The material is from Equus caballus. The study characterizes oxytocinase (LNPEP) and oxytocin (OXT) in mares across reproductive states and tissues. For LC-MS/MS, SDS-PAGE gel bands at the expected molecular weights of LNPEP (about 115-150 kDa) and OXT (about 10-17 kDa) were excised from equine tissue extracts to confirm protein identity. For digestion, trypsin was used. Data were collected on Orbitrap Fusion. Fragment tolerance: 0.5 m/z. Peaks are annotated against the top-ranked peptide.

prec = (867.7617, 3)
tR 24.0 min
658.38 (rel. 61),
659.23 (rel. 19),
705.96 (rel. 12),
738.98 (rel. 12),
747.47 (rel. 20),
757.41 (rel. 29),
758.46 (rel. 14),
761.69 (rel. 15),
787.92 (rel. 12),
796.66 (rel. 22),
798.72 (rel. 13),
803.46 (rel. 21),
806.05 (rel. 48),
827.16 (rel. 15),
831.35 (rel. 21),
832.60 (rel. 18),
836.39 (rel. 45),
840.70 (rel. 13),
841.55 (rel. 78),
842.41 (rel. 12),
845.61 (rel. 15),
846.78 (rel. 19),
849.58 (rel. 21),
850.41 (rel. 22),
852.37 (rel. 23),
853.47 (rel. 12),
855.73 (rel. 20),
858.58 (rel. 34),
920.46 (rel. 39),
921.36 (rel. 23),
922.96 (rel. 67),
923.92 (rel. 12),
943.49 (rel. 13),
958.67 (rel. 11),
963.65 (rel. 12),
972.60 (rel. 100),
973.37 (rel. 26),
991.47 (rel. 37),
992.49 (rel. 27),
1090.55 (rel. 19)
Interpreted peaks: 658.38: y6, 757.41: y7 +V, 920.46: y8 +Y, 991.47: y9 +A, 1090.55: y10 +V, 705.96: b12^2+, 806.05: b14^2+ +TV, 841.55: b15^2+ +A, 922.96: b16^2+ +Y, 972.60: b17^2+ +V, 659.23: y6 isotope, 758.46: y7 isotope, 921.36: y8 isotope, 992.49: y9 isotope
Putative IDs:
1) KTHIQDNHDGTYTVAYVPDLTGR [probable]
Modified residues: none
Calculated monoisotopic mass: 2600.2619 Da
Precursor error: +0.5 ppm
Bonds covered: 6 of 22
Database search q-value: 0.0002
Neutral mass: 2600.263 Da
Order not fixed by the main ion series: K1-Y12, P18-R23